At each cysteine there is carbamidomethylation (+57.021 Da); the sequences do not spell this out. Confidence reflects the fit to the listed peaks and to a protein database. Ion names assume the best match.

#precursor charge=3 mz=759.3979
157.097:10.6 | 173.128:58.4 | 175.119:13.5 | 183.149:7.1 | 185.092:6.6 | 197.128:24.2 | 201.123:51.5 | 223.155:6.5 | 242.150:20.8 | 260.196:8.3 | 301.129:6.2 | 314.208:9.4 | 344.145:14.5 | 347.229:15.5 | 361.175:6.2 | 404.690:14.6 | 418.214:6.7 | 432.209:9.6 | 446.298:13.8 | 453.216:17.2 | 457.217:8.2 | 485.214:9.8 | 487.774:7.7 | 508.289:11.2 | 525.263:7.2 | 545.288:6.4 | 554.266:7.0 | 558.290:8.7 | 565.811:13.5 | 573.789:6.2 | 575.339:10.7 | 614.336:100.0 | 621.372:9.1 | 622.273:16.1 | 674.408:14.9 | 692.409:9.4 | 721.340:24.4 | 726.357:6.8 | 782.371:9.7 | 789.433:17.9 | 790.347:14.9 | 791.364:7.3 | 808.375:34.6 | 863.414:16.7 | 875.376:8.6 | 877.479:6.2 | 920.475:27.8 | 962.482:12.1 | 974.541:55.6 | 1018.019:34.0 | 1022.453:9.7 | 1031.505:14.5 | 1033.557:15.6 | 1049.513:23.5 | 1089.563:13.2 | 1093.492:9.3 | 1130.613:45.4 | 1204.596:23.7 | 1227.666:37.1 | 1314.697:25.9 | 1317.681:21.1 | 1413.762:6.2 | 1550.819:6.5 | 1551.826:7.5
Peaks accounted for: internal-PS-CO 157.097, internal-PS 185.092, internal-VP 197.128, b3 242.150, y2 260.196, internal-HY 301.129, internal-DVE 344.145, y3 347.229, b8++ 432.209, y4 446.298, internal-PSHY 485.214, b10++ 525.263, b6-H2O 545.288, internal-PPLMD 554.266, y10++ 565.811, b11++ 573.789, y5 575.339, y11++ 614.336, internal-PSHYH 622.273, y6 674.408, internal-PSHYHV 721.340, b7 726.357, y7 789.433, b8 863.414, y8 920.475, b9 962.482, y18++ 1018.019, b10-H2O 1031.505, y9 1033.557, b10 1049.513, y10 1130.613, y11 1227.666, y12 1314.697, y13 1413.762, y14 1550.819, y14 isotope 1551.826
Leading candidate: AAVPSHYHVSPPLMDVEVSLK, 0.99
PTMs: none | Elemental formula: C103H162N26O30S | Mass error: +2.1 ppm | Bond coverage: 14 of 20 | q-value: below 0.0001 | Taxon: Myxococcus xanthus
Probable co-eluting peptide: TVLDDPNAALGLYR, 2+, precursor 759.40. Ions: y1 175.119, b2 201.123, b3 314.208, y4 508.289, y5 621.372, y6 692.409, y9 974.541, y10 1089.563, y11 1204.596, y12 1317.681

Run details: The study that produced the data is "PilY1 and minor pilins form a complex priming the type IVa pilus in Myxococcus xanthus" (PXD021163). Sample: Myxococcus xanthus DK 1622. Sample details: strain: DK1622 derivative. Protease: trypsin. Analysis was carried out on Q Exactive.